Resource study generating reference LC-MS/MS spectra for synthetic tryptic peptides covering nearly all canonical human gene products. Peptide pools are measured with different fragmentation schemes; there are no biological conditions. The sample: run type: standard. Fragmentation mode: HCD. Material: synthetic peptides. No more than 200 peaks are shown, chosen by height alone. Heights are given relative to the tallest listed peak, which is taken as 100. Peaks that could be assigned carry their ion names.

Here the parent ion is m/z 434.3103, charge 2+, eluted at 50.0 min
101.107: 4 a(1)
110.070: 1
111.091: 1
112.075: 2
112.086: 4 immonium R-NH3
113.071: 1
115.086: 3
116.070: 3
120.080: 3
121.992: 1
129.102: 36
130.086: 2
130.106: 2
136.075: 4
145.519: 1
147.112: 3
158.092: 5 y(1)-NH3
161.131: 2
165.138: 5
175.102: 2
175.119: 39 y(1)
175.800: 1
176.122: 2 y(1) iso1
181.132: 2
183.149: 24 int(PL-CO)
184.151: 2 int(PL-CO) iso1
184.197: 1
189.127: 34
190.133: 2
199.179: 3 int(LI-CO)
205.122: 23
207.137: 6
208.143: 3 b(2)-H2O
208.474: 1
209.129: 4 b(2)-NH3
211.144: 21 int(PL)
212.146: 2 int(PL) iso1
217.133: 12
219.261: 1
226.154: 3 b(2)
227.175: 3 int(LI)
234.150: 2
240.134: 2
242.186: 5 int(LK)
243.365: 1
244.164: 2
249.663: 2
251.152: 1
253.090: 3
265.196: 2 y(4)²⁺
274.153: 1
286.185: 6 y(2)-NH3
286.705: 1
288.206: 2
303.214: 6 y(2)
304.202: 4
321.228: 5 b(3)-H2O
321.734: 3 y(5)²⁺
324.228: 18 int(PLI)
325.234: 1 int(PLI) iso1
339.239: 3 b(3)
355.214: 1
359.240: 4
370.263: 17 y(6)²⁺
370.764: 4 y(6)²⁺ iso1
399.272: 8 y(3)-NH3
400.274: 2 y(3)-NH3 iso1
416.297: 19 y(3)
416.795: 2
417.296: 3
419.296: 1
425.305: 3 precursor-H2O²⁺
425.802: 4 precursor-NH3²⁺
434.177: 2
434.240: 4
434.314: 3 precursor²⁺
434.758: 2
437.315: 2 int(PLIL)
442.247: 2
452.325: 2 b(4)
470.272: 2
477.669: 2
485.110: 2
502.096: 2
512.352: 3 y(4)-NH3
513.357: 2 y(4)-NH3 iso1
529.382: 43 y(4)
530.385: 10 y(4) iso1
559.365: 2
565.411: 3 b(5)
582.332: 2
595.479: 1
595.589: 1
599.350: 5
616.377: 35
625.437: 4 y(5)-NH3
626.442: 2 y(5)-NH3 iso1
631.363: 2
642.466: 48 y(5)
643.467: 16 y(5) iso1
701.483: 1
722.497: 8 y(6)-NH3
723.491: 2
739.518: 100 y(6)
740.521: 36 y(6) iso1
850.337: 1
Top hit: KPLILKR
Confidence: confident
Formula: C41H78N12O8
Calculated mass: 866.6066 Da
Error: -0.6 ppm
Intensity explained: 66%
Order taken from the database: none